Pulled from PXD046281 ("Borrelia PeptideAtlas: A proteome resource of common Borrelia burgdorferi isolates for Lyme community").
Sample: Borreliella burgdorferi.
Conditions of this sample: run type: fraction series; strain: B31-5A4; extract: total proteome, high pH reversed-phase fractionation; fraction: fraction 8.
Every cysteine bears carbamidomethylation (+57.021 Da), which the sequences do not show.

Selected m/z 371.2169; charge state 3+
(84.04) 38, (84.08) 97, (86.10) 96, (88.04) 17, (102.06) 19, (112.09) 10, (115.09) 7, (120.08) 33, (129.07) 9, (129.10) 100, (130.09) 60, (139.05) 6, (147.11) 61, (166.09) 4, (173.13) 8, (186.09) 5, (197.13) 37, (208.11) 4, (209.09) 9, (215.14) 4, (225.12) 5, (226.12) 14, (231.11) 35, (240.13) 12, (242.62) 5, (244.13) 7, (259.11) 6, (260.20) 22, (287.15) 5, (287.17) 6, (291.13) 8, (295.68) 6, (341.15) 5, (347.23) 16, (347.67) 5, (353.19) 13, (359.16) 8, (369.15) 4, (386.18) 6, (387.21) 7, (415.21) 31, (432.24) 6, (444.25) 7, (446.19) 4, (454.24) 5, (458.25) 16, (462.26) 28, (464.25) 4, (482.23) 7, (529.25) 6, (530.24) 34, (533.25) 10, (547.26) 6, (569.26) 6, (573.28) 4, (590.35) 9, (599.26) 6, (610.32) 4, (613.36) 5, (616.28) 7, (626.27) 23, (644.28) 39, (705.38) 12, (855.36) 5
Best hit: KINPHN(deam)FIK, probability 65%; else KIN(deam)PHNFIK, probability 10%; else KINPHNFIK with an M+1 precursor, probability 10%
Neutral mass: 1110.629 Da
Fragment matches for the leading candidate: 147.11 (y1); 260.20 (y2); 590.35 (b5); 295.68 (b5 2+); 705.38 (b6); 353.19 (b6 2+); 129.10 (y1-H2O); 130.09 (y1-NH3); 287.17 (b5-NH3 2+); 462.26 (internal INPH); 84.08 (K-NH3 immonium); 86.10 (L/I immonium); 120.08 (F immonium)